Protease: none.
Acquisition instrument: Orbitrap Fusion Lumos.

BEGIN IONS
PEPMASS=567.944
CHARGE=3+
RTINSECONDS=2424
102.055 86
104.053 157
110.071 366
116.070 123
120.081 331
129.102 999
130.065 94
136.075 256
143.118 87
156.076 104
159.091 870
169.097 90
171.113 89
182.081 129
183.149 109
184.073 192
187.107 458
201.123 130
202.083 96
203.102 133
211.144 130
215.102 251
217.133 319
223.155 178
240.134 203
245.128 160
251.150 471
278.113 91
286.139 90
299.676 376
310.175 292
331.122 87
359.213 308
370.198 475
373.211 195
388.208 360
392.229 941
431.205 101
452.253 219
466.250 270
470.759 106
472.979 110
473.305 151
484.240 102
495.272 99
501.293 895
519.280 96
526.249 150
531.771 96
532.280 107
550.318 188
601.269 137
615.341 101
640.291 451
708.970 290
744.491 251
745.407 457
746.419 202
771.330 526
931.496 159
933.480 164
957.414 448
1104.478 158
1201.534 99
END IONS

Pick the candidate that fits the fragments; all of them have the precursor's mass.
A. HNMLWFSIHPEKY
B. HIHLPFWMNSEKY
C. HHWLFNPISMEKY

Answer: B (HIHLPFWMNSEKY). Totals of matched b and y ions: 2 for A, 18 for B and 2 for C.

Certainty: 99%
Explained peaks:
102.06: immonium E
104.05: immonium M
110.07: immonium H
120.08: immonium F
136.08: immonium Y
159.09: immonium W
182.08: y_1
183.15: int(LP-CO)
184.07: int(NS-H2O)
202.08: int(NS)
211.14: int(LP)
217.13: int(PF-CO)
223.16: a_2
245.13: int(PF)
251.15: b_2
299.68: b_5²⁺
310.18: y_2
331.12: int(NSE)
370.20: b_3-H2O
373.21: b_6²⁺
388.21: b_3
431.21: int(PFW)
466.25: b_7²⁺
495.27: int(HLPF)
501.29: b_4
526.25: y_4
531.77: b_8²⁺
601.27: y_9²⁺
640.29: y_5
745.41: b_6
771.33: y_6
931.50: b_7
957.41: y_7
1104.48: y_8
1201.53: y_9